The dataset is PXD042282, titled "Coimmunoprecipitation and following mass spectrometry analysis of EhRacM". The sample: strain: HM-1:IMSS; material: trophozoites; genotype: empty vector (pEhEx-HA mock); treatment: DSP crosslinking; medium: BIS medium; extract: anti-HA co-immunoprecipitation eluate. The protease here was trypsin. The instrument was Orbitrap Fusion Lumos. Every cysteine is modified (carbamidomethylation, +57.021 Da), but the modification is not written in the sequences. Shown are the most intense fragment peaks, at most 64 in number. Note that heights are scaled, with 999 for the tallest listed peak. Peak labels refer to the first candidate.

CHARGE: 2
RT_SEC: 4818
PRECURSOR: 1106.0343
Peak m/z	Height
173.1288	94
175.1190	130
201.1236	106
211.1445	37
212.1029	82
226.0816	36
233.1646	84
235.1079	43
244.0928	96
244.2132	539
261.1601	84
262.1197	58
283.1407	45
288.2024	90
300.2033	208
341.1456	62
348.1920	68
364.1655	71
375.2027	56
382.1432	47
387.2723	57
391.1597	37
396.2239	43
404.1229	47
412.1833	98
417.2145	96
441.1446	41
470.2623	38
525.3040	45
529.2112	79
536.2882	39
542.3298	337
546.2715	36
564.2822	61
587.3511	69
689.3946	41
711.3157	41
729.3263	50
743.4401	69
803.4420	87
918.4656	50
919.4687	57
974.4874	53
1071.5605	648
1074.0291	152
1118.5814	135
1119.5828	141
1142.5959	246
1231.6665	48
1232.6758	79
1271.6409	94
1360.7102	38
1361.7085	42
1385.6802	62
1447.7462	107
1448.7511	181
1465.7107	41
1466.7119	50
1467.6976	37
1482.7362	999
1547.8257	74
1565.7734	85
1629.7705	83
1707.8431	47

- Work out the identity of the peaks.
  y1 +R (175.1190), y2 +L (288.2024), y3 +V (387.2723), y5 +AE (587.3511), y7 +GV (743.4401), y10 +PCA (1071.5605), y10^2 (536.2882), y11 +A (1142.5959), y12 +E (1271.6409), y13 +N (1385.6802), y14 +P (1482.7362), y15 +M[+15.9949] (1629.7705), b2 +SI (201.1236), b3 +F (348.1920), b6 +SFM[+15.9949] (729.3263), y14-NH3 (1465.7107), y15-CH4SO (1565.7734), b4-H2O (417.2145), b5-H2O (564.2822), b6-H2O (711.3157), a2 (173.1288), prec-CH4SO^2 (1074.0291), int. PN (212.1029), int. NE-H2O (226.0816), int. IF-CO (233.1646), int. FS (235.1079), int. NE (244.0928), int. IF (261.1601), int. PNE (341.1456), int. SFM[+15.9949] (382.1432), int. PNEA (412.1833), int. FSFM[+15.9949] (529.2112), y14-NH3+i (1466.7119)

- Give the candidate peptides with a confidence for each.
  SIFSFM[+15.9949]PNEAPCAGVAEVLR
Conf.: 0.99
Other possibilities: none found

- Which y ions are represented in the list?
  y1, y2, y3, y5, y7, y10, y11, y12, y13, y14 and y15.